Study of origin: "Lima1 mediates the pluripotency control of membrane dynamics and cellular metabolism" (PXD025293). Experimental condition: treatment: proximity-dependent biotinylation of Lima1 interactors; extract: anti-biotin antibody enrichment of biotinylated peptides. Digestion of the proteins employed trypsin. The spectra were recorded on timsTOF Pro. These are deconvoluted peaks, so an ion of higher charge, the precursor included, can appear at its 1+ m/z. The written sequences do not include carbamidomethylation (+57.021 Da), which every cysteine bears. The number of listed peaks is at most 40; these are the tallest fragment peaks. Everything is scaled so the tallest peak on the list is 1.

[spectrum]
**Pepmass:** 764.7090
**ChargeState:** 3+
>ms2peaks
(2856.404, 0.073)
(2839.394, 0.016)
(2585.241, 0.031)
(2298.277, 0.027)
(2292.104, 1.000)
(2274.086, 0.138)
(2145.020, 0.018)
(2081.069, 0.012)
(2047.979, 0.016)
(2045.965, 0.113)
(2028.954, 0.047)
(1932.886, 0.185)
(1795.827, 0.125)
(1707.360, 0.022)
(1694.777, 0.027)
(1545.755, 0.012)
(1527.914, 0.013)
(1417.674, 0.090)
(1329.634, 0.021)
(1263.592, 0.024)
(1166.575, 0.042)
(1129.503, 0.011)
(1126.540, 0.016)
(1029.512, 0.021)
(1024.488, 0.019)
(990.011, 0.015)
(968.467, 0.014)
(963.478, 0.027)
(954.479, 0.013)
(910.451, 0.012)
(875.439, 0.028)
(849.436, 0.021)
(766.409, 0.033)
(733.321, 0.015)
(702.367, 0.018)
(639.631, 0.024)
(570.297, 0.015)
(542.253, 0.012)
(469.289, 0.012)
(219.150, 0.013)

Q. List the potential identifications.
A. FVLHTNYPGHYNFNIYHR
Assignment confidence: 99%

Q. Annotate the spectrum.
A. 219.150 [a2]; 702.367 [y5]; 849.436 [y6]; 875.439 [b7]; 954.479 [b8-H2O]; 963.478 [y7]; 1029.512 [b9]; 1126.540 [y8]; 1166.575 [b10]; 1263.592 [y9]; 1329.634 [b11]; 1417.674 [y11]; 1694.777 [y13]; 1795.827 [y14]; 1932.886 [y15]; 2028.954 [y16-NH3]; 2045.965 [y16]; 2145.020 [y17]; 2292.104 [precursor]

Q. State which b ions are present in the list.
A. b7, b9, b10 and b11.

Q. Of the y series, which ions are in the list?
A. y5, y6, y7, y8, y9, y11, y13, y14, y15, y16 and y17.